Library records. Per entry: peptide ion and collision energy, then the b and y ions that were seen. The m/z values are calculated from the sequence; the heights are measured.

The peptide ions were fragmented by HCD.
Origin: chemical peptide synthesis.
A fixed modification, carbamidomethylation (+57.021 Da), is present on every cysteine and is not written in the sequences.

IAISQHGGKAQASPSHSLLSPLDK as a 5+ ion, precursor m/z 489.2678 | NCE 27
147.1128 17% [y1]
185.1284 83% [b2]
262.1397 17% [y2]
472.2766 28% [y4]
505.2875 11% [y9(2+)]
553.2850 17% [b17(3+)]
559.3086 39% [y5]
560.3090 11% [y16(3+)]
579.3161 56% [y17(3+)]
590.9797 17% [b18(3+)]
597.3299 17% [y11(2+)]
598.3232 44% [y18(3+)]
640.8459 11% [y12(2+)]
644.0095 56% [y19(3+)]
672.3926 50% [y6]
676.3644 17% [y13(2+)]
686.6957 6% [y20(3+)]
715.7064 100% [y21(3+)]
775.9123 6% [y15(2+)]
785.4767 22% [y7]
872.5088 28% [y8]

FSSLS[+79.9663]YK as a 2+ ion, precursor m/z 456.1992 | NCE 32
147.1128 82% [y1]
235.1077 61% [b2]
310.1761 100% [y2]
477.1745 15% [y3]
677.2906 27% [y5]
764.3226 40% [y6]

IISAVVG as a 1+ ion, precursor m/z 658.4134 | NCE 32
175.1077 25% [y2]
227.1754 95% [b2]
274.1761 14% [y3]
314.2074 61% [b3]
385.2445 100% [b4]
484.3130 84% [b5]
583.3813 7% [b6]

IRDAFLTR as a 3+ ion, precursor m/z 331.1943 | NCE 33
175.1190 55% [y1]
193.1133 9% [b3(2+)]
270.1924 10% [b2]
276.1666 88% [y2]
385.2194 100% [b3]
389.2507 92% [y3]
439.7458 5% [y7(2+)]
456.2565 64% [b4]
536.3191 9% [y4]
603.3250 25% [b5]

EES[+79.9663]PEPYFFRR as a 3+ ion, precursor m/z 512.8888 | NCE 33
175.1190 10% [y1]
239.6479 1% [y3(2+)]
259.0925 2% [b2]
313.1821 3% [y4(2+)]
394.7137 4% [y5(2+)]
443.2401 100% [y6(2+)]
478.2885 1% [y3]
507.7614 21% [y7(2+)]
556.2878 30% [y8(2+)]
625.3569 2% [y4]
885.4730 3% [y6]

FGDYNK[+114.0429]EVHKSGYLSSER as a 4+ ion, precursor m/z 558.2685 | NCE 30
175.1190 19% [y1]
205.0972 18% [b2]
239.6164 6% [y4(2+)]
304.1616 6% [y2]
320.1241 18% [b3]
391.1936 24% [y3]
478.2256 100% [y4]
513.7643 12% [y9(2+)]
545.2812 10% [y13(3+)]
582.2938 27% [y10(2+)]
583.2956 9% [y14(3+)]
591.3097 30% [y5]
631.8280 9% [y11(2+)]
637.6500 24% [y15(3+)]
675.9923 33% [y16(3+)]
694.9995 72% [y17(3+)]
696.3493 27% [y12(2+)]
754.3730 8% [y6]
811.3945 13% [y7]
817.4183 14% [y13(2+)]
820.3786 16% [b13(2+)]
839.3682 19% [b6]
874.4398 29% [y14(2+)]
898.4265 33% [y8]

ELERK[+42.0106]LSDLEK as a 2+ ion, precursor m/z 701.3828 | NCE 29
147.1128 42% [y1]
243.1339 6% [b2]
276.1554 23% [y2]
389.2395 45% [y3]
406.2372 2% [b6(2+)]
504.2664 6% [y4]
507.2667 16% [b8(2+)]
515.7982 14% [y8(2+)]
528.2776 4% [b4]
563.8088 5% [b9(2+)]
580.3195 2% [y9(2+)]
591.2985 15% [y5]
628.3301 4% [b10(2+)]
636.8615 15% [y10(2+)]
698.3832 4% [b5]
704.3825 5% [y6]
811.4672 16% [b6]
874.4880 4% [y7]
898.4993 11% [b7]
1013.5262 100% [b8]
1126.6102 41% [b9]
1159.6317 2% [y9]
1255.6528 71% [b10]

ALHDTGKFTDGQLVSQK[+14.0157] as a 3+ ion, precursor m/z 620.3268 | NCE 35
161.1284 27% [y1]
185.1284 8% [b2]
289.1870 18% [y2]
322.1874 41% [b3]
362.1928 2% [b7(2+)]
376.2191 100% [y3]
435.7271 4% [b8(2+)]
437.2143 21% [b4]
475.2875 76% [y4]
486.2509 5% [b9(2+)]
538.2620 13% [b5]
543.7643 4% [b10(2+)]
588.3715 68% [y5]
595.2834 13% [b6]
632.8484 6% [y11(2+)]
636.3044 5% [b12(2+)]
661.3591 4% [y12(2+)]
692.8464 2% [b13(2+)]
711.8830 15% [y13(2+)]
716.4301 14% [y6]
723.3784 11% [b7]
769.3965 22% [y14(2+)]
773.4516 89% [y7]
837.9259 15% [y15(2+)]
870.4468 6% [b8]
888.4785 59% [y8]
989.5262 55% [y9]
1086.5215 1% [b10]
1136.5946 32% [y10]
1143.5430 2% [b11]
1321.7111 1% [y12]
1422.7587 2% [y13]

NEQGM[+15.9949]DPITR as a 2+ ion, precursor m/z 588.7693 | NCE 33
175.1190 17% [y1]
244.0928 29% [b2]
276.1666 18% [y2]
372.1514 18% [b3]
374.6866 3% [y6(2+)]
389.2507 3% [y3]
403.1973 2% [y7(2+)]
429.1729 3% [b4]
467.2266 5% [y8(2+)]
486.3035 100% [y4]
601.3304 24% [y5]
748.3658 9% [y6]
805.3873 52% [y7]
933.4459 27% [y8]